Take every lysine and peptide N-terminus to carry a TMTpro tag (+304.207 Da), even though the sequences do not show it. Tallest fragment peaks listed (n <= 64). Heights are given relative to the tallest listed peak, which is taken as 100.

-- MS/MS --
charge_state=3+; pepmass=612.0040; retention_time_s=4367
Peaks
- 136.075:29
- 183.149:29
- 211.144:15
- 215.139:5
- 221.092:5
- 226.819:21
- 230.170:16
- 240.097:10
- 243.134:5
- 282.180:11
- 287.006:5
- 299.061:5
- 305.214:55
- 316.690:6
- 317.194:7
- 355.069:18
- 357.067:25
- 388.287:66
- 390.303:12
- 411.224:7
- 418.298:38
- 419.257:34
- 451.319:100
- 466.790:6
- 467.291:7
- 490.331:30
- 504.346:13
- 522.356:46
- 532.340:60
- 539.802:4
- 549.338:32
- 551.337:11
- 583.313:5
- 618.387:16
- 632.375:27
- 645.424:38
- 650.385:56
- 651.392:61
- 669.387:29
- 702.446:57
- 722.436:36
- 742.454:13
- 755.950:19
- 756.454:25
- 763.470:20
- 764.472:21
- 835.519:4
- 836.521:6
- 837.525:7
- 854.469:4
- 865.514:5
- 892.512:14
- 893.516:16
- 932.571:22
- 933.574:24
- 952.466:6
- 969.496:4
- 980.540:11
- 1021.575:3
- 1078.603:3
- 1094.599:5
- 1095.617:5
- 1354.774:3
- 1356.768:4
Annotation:
- 451.319: y(1)
- 669.387: y(2)
- 854.469: y(4)
- 969.496: y(5)
- 419.257: b(1)
- 532.340: b(2)
- 645.424: b(3)
- 702.446: b(4)
- 865.514: b(5)
- 980.540: b(6)
- 952.466: y(5)-NH3
- 504.346: a(2)
- 136.075: imm(Y)
- 305.214: whole tag
Sequences that fit:
#1 NLLGYDNAW[Dioxidation]K, 90%
Elemental formula: C71[13C]14H130N16[15N]4O24 | Bond coverage: 8 of 9 | From protein: LysM domain-containing protein (Bd0063, Q6MRL4) | Position in protein: 278-287 | Neutral mass: 1832.990 Da

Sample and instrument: Peptides were produced with trypsin as the protease. Instrument | Orbitrap Fusion Lumos.